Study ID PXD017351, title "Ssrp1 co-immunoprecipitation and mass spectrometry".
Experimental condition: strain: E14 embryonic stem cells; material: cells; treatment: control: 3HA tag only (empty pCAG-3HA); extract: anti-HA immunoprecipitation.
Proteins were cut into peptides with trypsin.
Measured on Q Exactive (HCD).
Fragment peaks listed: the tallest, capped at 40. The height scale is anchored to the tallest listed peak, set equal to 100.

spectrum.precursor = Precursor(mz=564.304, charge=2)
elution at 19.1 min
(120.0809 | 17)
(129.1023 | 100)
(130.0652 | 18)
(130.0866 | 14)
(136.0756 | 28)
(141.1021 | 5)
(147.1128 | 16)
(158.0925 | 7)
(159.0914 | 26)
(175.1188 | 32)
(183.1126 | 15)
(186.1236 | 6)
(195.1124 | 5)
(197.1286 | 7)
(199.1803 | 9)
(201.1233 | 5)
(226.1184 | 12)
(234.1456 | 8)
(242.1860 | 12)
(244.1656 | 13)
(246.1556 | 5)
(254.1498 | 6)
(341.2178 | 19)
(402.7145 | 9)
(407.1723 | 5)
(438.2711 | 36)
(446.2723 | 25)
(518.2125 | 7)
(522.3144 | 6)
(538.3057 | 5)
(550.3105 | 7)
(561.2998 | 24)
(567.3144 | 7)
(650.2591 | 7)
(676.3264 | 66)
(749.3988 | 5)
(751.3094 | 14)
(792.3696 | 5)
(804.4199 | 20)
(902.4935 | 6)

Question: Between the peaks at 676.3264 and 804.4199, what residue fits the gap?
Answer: With a residue mass of 128.0950, lysine (K) matches the gap of 128.0935.

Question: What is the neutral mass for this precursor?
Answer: The neutral mass is 1126.593 Da, from (m/z − 1.00728) × 2.

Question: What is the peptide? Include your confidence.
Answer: [Gln->pyro-Glu]-QVLKDDSLAR 0.90

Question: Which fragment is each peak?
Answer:
676.3264 y6
175.1188 y1
446.2723 y4
561.2998 y5
804.4199 y7
183.1126 a2
402.7145 y7^2+
567.3144 b5
158.0925 y1-NH3
246.1556 y2

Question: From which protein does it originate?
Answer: Inner nuclear membrane protein Man1 (Lemd3, Q9WU40), residues 281 to 290.